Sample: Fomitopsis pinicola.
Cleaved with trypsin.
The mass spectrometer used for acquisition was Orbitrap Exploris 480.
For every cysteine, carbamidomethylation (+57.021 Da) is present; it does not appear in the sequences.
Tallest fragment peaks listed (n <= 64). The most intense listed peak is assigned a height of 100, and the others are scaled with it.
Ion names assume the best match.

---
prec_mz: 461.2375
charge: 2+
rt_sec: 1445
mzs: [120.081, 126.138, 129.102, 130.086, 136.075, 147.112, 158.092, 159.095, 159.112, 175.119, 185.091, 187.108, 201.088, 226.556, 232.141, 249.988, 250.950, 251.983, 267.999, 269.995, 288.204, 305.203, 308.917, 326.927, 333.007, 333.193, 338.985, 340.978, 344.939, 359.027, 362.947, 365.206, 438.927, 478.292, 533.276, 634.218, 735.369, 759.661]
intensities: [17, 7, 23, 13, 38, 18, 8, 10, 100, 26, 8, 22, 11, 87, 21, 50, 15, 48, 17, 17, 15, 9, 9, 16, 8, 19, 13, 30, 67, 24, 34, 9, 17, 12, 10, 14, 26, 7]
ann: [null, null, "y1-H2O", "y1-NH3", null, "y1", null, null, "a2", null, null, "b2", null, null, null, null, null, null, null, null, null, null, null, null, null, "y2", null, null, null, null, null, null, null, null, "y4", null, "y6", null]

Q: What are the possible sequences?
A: SVTTAEWK
Est. probability: 95%
Next best: none close